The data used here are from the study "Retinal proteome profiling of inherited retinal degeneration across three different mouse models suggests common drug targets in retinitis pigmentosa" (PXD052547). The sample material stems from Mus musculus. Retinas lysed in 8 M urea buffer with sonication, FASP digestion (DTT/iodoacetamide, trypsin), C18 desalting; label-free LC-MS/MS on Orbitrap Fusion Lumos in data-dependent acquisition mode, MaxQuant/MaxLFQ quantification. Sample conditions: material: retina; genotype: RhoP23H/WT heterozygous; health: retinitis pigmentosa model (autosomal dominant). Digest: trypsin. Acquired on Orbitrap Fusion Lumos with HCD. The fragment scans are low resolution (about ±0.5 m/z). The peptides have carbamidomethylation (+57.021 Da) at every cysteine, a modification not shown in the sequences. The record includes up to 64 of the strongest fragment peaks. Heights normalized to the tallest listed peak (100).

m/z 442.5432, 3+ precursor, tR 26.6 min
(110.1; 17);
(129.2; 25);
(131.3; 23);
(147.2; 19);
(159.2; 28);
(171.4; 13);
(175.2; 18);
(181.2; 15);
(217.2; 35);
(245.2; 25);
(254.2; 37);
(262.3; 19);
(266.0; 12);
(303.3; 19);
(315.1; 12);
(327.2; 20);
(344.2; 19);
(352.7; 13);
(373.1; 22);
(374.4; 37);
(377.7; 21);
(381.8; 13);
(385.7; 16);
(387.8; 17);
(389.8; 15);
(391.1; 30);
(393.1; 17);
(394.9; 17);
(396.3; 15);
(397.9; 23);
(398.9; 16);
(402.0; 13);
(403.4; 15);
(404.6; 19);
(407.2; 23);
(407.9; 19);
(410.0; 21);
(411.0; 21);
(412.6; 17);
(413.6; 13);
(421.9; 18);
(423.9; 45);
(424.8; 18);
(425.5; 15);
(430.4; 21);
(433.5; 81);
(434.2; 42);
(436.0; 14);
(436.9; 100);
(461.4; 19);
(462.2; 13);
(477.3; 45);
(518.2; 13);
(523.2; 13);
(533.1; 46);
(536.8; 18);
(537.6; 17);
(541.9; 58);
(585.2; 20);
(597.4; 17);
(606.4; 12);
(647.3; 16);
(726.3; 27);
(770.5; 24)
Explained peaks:
175.2: y(1) +R
303.3: y(3) +AG
374.4: y(4) +A
461.4: y(5) +S
647.3: y(7) +DA
404.6: y(8)++ +C
536.8: y(10)++ +HQ
254.2: b(2) +RP
397.9: b(6)++
433.5: b(7)++ +A
129.2: a(1)
436.9: prec-H2O+++
110.1: imm H
Hits:
- RPHQCDASAAGR - 99%
Mods: only the fixed ones
Chemical formula: C51H84N22O18S
Theoretical neutral mass: 1324.6055 Da
Share of listed intensity explained: 29%
Bonds covered: 8 of 11
Taxon: Mus musculus